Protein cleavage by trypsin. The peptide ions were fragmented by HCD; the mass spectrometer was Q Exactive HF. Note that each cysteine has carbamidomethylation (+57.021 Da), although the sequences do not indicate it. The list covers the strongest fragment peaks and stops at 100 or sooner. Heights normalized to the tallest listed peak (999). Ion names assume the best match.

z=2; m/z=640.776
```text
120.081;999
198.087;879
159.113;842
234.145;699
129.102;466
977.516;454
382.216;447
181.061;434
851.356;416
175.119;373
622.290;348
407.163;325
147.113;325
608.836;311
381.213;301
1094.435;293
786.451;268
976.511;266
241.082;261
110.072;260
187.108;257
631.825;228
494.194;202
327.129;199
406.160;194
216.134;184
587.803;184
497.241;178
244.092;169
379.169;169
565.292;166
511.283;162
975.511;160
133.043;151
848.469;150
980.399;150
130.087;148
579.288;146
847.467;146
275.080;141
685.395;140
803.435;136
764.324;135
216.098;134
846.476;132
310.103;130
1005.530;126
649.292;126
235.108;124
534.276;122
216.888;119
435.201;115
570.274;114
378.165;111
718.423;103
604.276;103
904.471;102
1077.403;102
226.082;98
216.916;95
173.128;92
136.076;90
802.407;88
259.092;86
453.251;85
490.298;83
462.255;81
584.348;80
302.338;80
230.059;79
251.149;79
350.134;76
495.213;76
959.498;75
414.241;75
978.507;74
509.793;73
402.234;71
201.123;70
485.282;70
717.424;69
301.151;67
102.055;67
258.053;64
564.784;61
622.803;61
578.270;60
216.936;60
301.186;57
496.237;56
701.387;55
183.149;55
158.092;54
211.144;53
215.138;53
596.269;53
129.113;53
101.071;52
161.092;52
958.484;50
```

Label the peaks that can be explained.
102.055 imm. E | 129.113 imm. R | 158.092 y1-NH3 | 159.113 a2 | 175.119 y1 | 187.108 b2 | 301.151 b3 | 435.201 y3 | 534.276 y4 | 649.292 y5 | 764.324 y6 | 851.356 y7 | 980.399 y8 | 1094.435 y9

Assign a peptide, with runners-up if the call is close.
SVNESDDVMER
Probability correct: 99%

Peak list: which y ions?
y1, y3, y4, y5, y6, y7, y8 and y9.

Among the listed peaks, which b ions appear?
b2 and b3.

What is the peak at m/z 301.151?
The annotation at m/z 301.151 is b3, which stands for the first 3 residues (SVN), charge 1+.

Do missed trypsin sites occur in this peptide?
Zero missed sites.